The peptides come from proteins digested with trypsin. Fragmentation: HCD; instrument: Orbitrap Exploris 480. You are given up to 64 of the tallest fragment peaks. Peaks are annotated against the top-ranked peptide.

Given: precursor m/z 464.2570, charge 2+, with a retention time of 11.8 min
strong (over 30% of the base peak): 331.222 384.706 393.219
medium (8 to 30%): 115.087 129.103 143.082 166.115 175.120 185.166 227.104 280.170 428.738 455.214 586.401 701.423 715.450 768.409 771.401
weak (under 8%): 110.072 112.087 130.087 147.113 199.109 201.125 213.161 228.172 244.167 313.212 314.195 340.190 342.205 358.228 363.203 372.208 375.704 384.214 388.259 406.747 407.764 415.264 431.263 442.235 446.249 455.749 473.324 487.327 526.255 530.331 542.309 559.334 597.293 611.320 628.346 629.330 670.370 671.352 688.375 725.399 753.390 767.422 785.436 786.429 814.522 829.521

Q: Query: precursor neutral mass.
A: A neutral mass of 926.499 Da follows from (m/z − 1.00728) × 2.

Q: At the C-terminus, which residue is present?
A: Arginine [R].

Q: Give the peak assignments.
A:
112.087 immonium R-NH3
115.087 a2
143.082 b2
175.120 y1
199.109 internal PE-CO
227.104 internal PE
280.170 y4 2+
313.212 y2-H2O
314.195 y2-NH3
331.222 y2
340.190 internal PEL
384.214 y6-H2O 2+
384.706 y6-NH3 2+
393.219 y6 2+
428.738 y7 2+
446.249 y3
455.214 internal PELD
542.309 y4-NH3
559.334 y4
597.293 b6
611.320 internal PELDR
670.370 y5-H2O
671.352 y5-NH3
688.375 y5
725.399 a7
753.390 b7
767.422 y6-H2O
768.409 y6-NH3
785.436 y6

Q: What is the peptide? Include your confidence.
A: AAPELDRR - 99%

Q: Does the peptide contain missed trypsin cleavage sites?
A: Count: 1. Location: after R7.

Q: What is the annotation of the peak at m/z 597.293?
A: The peak at m/z 597.293 belongs to b6, i.e. the first 6 residues (AAPELD), charge 1+.